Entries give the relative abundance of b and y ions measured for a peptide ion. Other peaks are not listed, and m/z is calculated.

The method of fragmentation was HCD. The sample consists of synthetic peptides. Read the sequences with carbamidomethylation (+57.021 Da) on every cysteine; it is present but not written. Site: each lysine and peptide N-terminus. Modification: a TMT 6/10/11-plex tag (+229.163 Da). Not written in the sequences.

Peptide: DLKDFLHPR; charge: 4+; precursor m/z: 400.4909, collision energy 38
[175.119,230] y1+,
[205.119,50] y3++,
[272.172,380] y2+,
[345.197,110] b1+,
[408.273,120] b3++,
[409.231,130] y3+,
[458.281,20] b2+,
[465.787,999] b4++,
[522.315,40] y4+,
[539.321,170] b5++,
[595.863,30] b6++

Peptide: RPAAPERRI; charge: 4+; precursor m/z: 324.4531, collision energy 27
[132.102,10] y1+,
[193.639,649] b1++,
[222.656,629] y3++,
[224.138,10] y5+++,
[277.684,130] b3++,
[288.203,70] y2+,
[303.847,310] y8+++,
[313.203,999] b4++,
[335.703,410] y5++,
[336.536,130] b7+++,
[361.729,80] b5++,
[371.222,490] y6++,
[386.271,50] b1+,
[388.570,100] b8+++,
[406.741,410] y7++,
[426.250,460] b6++,
[444.304,20] y3+,
[455.267,629] y8++,
[504.301,30] b7++,
[625.398,10] b4+

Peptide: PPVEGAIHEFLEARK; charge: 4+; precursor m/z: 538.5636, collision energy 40
[302.211,649] y3++,
[327.223,210] b1+,
[366.732,20] y4++,
[376.276,270] y1+,
[420.242,380] y8+++,
[423.274,70] y5++,
[424.276,30] b2+,
[457.936,20] y9+++,
[496.808,559] y6++,
[500.623,20] y11+++,
[515.798,100] b8++,
[523.344,470] b3+,
[532.377,10] y2+,
[543.637,10] y12+++,
[561.329,959] y7++,
[580.319,150] b9++,
[603.414,80] y3+,
[629.859,999] y8++,
[652.387,250] b4+,
[653.853,50] b10++,
[686.401,180] y9++,
[709.408,709] b5+,
[721.919,50] y10++,
[732.457,40] y4+,
[750.430,180] y11++,
[774.917,20] b12++,
[780.445,909] b6+,
[814.952,120] y12++,
[845.541,40] y5+,
[864.486,40] y13++,
[893.529,380] b7+,
[913.012,100] y14++,
[992.609,110] y6+,
[1030.588,10] b8+,
[1121.652,100] y7+,
[1258.711,50] y8+

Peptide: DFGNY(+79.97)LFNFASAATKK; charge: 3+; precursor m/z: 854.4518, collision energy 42
[345.197,809] b1+,
[376.276,999] y1+,
[417.794,90] y3++,
[453.313,120] y4++,
[488.831,160] y5++,
[492.266,200] b2+,
[532.347,210] y6++,
[549.287,250] b3+,
[567.866,150] y7++,
[641.400,60] y8++,
[663.330,849] b4+,
[698.422,70] y9++,
[733.534,140] y2+,
[834.581,230] y3+,
[905.618,250] y4+,
[906.360,699] b5+,
[976.656,160] y5+,
[1019.444,440] b6+,
[1063.688,350] y6+,
[1134.725,160] y7+,
[1166.512,140] b7+,
[1280.555,130] b8+,
[1281.793,80] y8+